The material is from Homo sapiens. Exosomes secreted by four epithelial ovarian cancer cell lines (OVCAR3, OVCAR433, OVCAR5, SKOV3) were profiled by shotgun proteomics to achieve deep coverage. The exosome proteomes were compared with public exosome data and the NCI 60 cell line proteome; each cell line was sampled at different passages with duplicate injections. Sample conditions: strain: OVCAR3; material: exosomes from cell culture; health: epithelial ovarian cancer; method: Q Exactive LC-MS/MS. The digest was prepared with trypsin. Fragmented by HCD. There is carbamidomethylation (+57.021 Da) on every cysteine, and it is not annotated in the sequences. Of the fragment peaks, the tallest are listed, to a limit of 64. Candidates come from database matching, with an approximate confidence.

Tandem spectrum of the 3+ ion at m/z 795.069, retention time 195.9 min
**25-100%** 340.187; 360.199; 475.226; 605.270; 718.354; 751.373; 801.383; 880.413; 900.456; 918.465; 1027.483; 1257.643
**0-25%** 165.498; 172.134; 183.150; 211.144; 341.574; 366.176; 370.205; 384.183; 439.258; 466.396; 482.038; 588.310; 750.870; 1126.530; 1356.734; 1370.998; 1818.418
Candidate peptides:
#1 (pyro)-QQLHDITVPLEVFEYIDQGR - secure
Modified residues: cyclisation to pyroglutamate on the N-terminus | Chemical formula: C108H163N27O34 | Cleavages seen: 10 of 19 | From protein: Mediator of RNA polymerase II transcription subunit 10 (MED10, Q9BTT4) | Order not fixed by the main ion series: Q1-D5, T7-V8, P9-E11, Q18-R20
Annotation:
* 900.46 = b8-H2O+
* 918.47 = b8+
* 1027.48 = y8+
* 340.19 = internal PLE
* 880.41 = y7+
* 751.37 = y6+
* 360.20 = y3+
* 801.38 = b7-H2O+
* 1257.64 = b11+
* 475.23 = y4+
* 605.27 = b5+
* 718.35 = b6+
* 1356.73 = b12+
* 588.31 = y5+
* 211.14 = internal PL
* 183.15 = internal PL-CO
* 366.18 = internal LHD
* 439.26 = internal VPLE